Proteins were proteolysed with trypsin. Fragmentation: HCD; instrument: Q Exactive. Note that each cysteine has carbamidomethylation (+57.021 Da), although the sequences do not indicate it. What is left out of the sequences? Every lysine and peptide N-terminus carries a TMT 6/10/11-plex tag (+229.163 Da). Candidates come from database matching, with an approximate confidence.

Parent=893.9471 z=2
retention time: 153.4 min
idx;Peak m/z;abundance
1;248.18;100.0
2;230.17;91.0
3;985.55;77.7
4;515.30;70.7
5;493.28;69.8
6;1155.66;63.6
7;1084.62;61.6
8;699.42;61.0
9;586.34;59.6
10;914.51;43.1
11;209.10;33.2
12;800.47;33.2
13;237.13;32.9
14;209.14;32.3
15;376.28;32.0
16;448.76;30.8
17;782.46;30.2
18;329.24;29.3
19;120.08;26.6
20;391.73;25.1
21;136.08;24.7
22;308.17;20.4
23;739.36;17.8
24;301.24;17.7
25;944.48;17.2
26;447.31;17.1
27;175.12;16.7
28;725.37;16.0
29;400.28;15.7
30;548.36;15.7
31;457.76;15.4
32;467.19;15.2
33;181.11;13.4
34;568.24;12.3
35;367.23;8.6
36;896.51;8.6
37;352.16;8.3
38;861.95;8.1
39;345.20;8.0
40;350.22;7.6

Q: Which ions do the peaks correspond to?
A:
329.24	b(1) +V
400.28	b(2) +A
515.30	b(3) +D
586.34	b(4) +A
699.42	b(5) +L
800.47	b(6) +T
914.51	b(7) +N
985.55	b(8) +A
1084.62	b(9) +V
1155.66	b(10) +A
568.24	y(5)-CH4SO
782.46	b(6)-H2O
896.51	b(7)-H2O
301.24	a(1)
861.95	parent-CH4SO²⁺
181.11	int. AH-CO
209.10	int. AH
209.14	int. HV-CO
237.13	int. HV
308.17	int. VAH
352.16	int. HVD
467.19	int. HVDD
230.17	tag ion

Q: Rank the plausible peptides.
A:
1. VADALTNAVAHVDDM[Oxidation]: 0.85
2. VADALTNAVAH[Oxidation]VDDM: 0.10
Too few site-determining ions to place the modification firmly.

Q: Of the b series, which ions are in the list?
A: b1, b2, b3, b4, b5, b6, b7, b8, b9 and b10.

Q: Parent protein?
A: Hemoglobin subunit alpha (HBA1, P69905), residues 63 to 77.

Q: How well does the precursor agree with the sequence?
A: From the calculated m/z, 893.9458, an error of +1.5 ppm follows.